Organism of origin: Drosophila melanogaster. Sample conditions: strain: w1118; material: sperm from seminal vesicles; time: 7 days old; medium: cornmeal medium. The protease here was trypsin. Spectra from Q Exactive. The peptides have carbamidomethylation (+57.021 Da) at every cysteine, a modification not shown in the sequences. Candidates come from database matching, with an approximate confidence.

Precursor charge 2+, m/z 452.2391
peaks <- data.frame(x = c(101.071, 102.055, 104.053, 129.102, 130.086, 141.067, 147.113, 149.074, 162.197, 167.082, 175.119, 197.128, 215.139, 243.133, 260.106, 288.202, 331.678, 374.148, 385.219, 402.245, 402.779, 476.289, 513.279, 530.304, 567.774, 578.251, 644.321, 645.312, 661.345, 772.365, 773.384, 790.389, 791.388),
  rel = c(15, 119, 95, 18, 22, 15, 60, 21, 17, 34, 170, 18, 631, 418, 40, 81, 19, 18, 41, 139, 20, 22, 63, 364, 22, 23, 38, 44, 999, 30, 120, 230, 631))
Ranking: {"LEMQNIR": 0.99}
Mods: none | Formula: C37H66N12O12S | Theoretical neutral mass: 902.4644 Da | Precursor error: -0.8 ppm | Explained intensity: 75% | Bonds covered: 6 of 6 | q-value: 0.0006 | Protein: Accessory gland protein Acp36DE (Acp36DE, Q9V3R1) | Residues: 559-565 | Organism: Drosophila melanogaster | Order taken from the database: none
Identified fragments: immonium Q = 101.07; immonium E = 102.06; immonium M = 104.05; y_1 = 175.12; a_2 = 215.14; b_2 = 243.13; internal-MQ = 260.11; y_2 = 288.20; internal-MQN = 374.15; y_3-NH3 = 385.22; y_3 = 402.25; y_4-NH3 = 513.28; y_4 = 530.30; y_5-NH3 = 644.32; y_5 = 661.35; y_6 = 790.39